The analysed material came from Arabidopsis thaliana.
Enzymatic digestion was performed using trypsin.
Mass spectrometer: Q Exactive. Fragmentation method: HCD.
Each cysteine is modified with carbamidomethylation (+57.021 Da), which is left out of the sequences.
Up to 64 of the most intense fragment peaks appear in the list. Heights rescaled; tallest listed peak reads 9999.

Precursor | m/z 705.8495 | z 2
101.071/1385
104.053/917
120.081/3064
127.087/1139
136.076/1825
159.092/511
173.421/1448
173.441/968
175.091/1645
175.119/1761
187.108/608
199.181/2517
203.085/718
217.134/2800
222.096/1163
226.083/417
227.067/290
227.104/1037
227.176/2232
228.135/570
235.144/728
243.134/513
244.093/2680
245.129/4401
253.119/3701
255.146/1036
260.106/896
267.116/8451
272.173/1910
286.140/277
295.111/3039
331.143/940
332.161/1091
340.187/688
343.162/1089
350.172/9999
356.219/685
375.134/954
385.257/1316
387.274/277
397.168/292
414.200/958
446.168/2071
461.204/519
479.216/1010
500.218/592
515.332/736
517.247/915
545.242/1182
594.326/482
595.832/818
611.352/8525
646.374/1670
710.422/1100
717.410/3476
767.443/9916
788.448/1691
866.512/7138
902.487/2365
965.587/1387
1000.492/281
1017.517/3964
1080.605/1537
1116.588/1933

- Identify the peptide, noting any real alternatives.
  MYVDNAAMQLVR
Reliability: firm, 99%

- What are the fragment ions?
  101.071 imm(Q); 104.053 imm(M); 136.076 imm(Y); 175.119 y1; 267.116 a2; 295.111 b2; 331.143 int AMQ; 387.274 y3; 515.332 y4; 646.374 y5; 717.410 y6; 788.448 y7; 902.487 y8; 1000.492 y9-NH3; 1017.517 y9; 1116.588 y10

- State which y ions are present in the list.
  y1, y3, y4, y5, y6, y7, y8, y9 and y10.

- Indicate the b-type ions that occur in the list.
  b2.

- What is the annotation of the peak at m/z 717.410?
  The peak at m/z 717.410 is assigned to y6, which represents the last 6 residues (AMQLVR), charge 1+.

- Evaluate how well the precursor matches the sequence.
  The theoretical m/z is 705.8470, which gives an error of +3.5 ppm.